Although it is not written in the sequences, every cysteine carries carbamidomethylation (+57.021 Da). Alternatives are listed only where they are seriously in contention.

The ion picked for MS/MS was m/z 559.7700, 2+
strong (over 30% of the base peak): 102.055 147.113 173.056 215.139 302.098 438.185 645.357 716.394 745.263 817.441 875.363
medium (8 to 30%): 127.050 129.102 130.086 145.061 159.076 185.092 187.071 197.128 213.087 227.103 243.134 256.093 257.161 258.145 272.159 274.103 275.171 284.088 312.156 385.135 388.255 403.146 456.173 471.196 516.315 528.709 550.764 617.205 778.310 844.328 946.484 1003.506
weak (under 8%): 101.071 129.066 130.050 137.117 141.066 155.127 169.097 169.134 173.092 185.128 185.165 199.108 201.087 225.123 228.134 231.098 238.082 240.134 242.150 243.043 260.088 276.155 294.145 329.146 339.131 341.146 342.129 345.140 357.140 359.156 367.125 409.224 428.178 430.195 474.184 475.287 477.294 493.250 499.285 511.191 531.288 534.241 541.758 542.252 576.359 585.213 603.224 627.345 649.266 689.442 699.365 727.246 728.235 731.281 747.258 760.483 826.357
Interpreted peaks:
ion	m/z
y1	147.113
y2	275.171
y3	388.255
y4	516.315
y5	645.357
y6	716.394
y7	817.441
y7 2+	409.224
y8	946.484
y9	1003.506
b2	173.056
b3	302.098
b4	403.146
b5	474.184
b6	603.224
b7	731.281
y1-H2O	129.102
y1-NH3	130.086
y2-H2O	257.161
y2-NH3	258.145
y4-NH3	499.285
y5-H2O	627.345
y6-NH3	699.365
y9-H2O 2+	493.250
b3-H2O	284.088
b4-H2O	385.135
b5-H2O	456.173
b6-H2O	585.213
b8-H2O	826.357
a2	145.061
a3	274.103
precursor-H2O 2+	550.764
int. GE-CO	159.076
int. TA	173.092
int. GE	187.071
int. AE	201.087
int. ET-H2O	213.087
int. ET	231.098
int. QL	242.150
int. AEQ	329.146
int. GETA	359.156
int. TAEQ	430.195
immonium Q	101.071
immonium E	102.055
Leading candidate: N[+0.9840]GETAEQLQK, probability 99%
Elemental formula: C45H75N13O20
Theoretical neutral mass: 1117.5251 Da
Error: +0.3 ppm
Share of listed intensity explained: 53%
Bonds covered: 9 of 9
Protein match: Protein mono-ADP-ribosyltransferase PARP4 (PARP4, Q9UKK3)
Protein's organism: Homo sapiens
Observed mass: 1117.525 Da
Order not fixed by the main ion series: none

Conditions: Species of origin: Homo sapiens. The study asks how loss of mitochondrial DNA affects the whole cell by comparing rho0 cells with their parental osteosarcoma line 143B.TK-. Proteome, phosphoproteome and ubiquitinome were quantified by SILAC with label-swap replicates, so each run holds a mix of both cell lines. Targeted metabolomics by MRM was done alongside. Sample details: material: cells; strain: 143B.TK- and its rho0 derivative (mixed); method: SILAC labelling, Q Exactive; silac mix: rho0 cells versus parental 143B.TK- cells. The digestion used trypsin. Method used for fragmentation: HCD.